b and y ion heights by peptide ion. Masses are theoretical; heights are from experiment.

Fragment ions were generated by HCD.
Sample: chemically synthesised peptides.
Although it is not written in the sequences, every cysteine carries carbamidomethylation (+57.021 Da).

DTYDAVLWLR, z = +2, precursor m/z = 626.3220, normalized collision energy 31
mass=175.12, height=20 "y1"
mass=217.08, height=30 "b2"
mass=288.20, height=22 "y2"
mass=380.15, height=6 "b3"
mass=474.28, height=43 "y3"
mass=495.17, height=13 "b4"
mass=566.21, height=12 "b5"
mass=587.37, height=74 "y4"
mass=665.28, height=8 "b6"
mass=686.43, height=49 "y5"
mass=757.47, height=67 "y6"
mass=872.50, height=100 "y7"
mass=1035.56, height=62 "y8"

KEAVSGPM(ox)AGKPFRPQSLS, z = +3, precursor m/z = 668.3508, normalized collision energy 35
mass=106.05, height=3 "y1"
mass=219.13, height=3 "y2"
mass=258.14, height=9 "b2"
mass=329.18, height=6 "b3"
mass=335.18, height=3 "b7++"
mass=408.70, height=2 "b8++"
mass=428.25, height=6 "b4"
mass=434.22, height=1 "y4"
mass=444.22, height=1 "b9++"
mass=466.25, height=4 "y8++"
mass=515.28, height=2 "b5"
mass=530.30, height=2 "y9++"
mass=531.28, height=7 "y5"
mass=558.81, height=1 "y10++"
mass=572.30, height=16 "b6"
mass=594.33, height=2 "y11++"
mass=667.85, height=2 "y12++"
mass=669.36, height=2 "b7"
mass=687.38, height=4 "y6"
mass=716.37, height=8 "y13++"
mass=744.89, height=7 "y14++"
mass=788.40, height=15 "y15++"
mass=816.39, height=4 "b8"
mass=834.45, height=6 "y7"
mass=837.94, height=6 "y16++"
mass=849.44, height=1 "b16++"
mass=873.45, height=9 "y17++"
mass=887.43, height=2 "b9"
mass=931.50, height=100 "y8"
mass=937.98, height=5 "y18++"
mass=944.45, height=3 "b10"
mass=1059.59, height=7 "y9"
mass=1072.55, height=1 "b11"
mass=1116.62, height=14 "y10"
mass=1187.65, height=9 "y11"

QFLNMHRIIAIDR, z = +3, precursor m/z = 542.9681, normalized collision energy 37
mass=175.12, height=100 "y1"
mass=276.13, height=5 "b2"
mass=290.15, height=5 "y2"
mass=403.23, height=6 "y3"
mass=428.77, height=17 "y7++"
mass=474.27, height=34 "y4"
mass=497.30, height=44 "y8++"
mass=562.82, height=36 "y9++"
mass=587.35, height=25 "y5"
mass=619.84, height=65 "y10++"
mass=676.39, height=82 "y11++"
mass=700.44, height=22 "y6"
mass=749.92, height=17 "y12++"